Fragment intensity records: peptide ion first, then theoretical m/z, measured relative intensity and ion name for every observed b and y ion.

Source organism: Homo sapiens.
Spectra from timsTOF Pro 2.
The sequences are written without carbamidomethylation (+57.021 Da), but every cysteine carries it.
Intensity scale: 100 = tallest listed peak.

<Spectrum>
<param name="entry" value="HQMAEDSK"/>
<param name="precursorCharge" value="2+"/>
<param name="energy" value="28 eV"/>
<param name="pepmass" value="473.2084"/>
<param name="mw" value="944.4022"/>
<peak_mz>234.145 266.125 397.165 468.202 478.214 549.251 597.245 680.292 712.272 808.351</peak_mz>
<y>100 91 64 17 22 90 40 83 97 40</y>
<annotation>"y2" "b2" "b3" "b4" "y4" "y5" "b5" "y6" "b6" "y7"</annotation>
</Spectrum>

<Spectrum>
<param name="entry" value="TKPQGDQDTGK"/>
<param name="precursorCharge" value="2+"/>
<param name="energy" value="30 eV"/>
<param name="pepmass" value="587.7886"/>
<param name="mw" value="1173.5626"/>
<peak_mz>420.209 627.310 848.374 870.395 945.427 971.443</peak_mz>
<y>100 82 90 80 67 78</y>
<annotation>"y4" "b6" "y8" "b8" "y9" "b9"</annotation>
</Spectrum>

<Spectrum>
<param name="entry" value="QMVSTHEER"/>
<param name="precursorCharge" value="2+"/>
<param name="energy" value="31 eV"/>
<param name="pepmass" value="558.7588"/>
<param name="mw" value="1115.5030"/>
<peak_mz>260.106 304.162 433.204 570.263 671.311 758.343 857.411</peak_mz>
<y>43 100 19 17 100 50 60</y>
<annotation>"b2" "y2" "y3" "y4" "y5" "y6" "y7"</annotation>
</Spectrum>

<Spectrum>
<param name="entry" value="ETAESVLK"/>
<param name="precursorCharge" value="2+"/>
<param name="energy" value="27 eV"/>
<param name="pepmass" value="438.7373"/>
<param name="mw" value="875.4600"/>
<peak_mz>260.197 302.135 359.265 446.297 575.340 646.377 747.425</peak_mz>
<y>50 23 19 97 89 100 24</y>
<annotation>"y2" "b3" "y3" "y4" "y5" "y6" "y7"</annotation>
</Spectrum>

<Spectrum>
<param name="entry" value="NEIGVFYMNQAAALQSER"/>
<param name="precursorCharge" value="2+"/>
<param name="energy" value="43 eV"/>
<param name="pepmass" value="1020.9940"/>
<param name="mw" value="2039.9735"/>
<peak_mz>244.093 304.162 357.177 391.194 414.198 513.267 519.252 632.336 660.335 703.373 774.410 823.398 845.448 954.439 973.506 1068.482 1087.549 1218.590 1381.653</peak_mz>
<y>34 19 59 53 47 100 58 56 58 53 77 34 41 41 16 39 39 39 17</y>
<annotation>"b2" "y2" "b3" "y3" "b4" "b5" "y4" "y5" "b6" "y6" "y7" "b7" "y8" "b8" "y9" "b9" "y10" "y11" "y12"</annotation>
</Spectrum>

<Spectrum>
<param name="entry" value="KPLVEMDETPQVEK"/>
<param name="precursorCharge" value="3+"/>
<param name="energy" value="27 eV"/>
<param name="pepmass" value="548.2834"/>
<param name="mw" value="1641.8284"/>
<peak_mz>226.155 300.671 339.239 351.195 375.224 438.307 473.230 503.282 522.258 538.750 567.350 600.335 698.391 701.383 748.869 813.417 830.425 942.460 945.452 1043.508</peak_mz>
<y>29 28 22 31 6 19 32 28 24 16 21 100 53 28 35 48 4 9 25 26</y>
<annotation>"b2" "y5++" "b3" "y6++" "y3" "b4" "y8++" "y4" "b9++" "y9++" "b5" "y5" "b6" "y6" "b13++" "b7" "y7" "b8" "y8" "b9"</annotation>
</Spectrum>

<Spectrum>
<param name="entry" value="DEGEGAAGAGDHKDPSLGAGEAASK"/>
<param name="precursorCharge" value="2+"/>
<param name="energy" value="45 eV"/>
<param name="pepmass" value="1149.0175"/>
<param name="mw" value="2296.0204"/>
<peak_mz>305.182 376.219 630.237 633.320 690.342 758.295 987.511 1310.524</peak_mz>
<y>98 100 25 32 55 27 27 52</y>
<annotation>"y3" "y4" "b7" "y7" "y8" "b9" "y11" "b14"</annotation>
</Spectrum>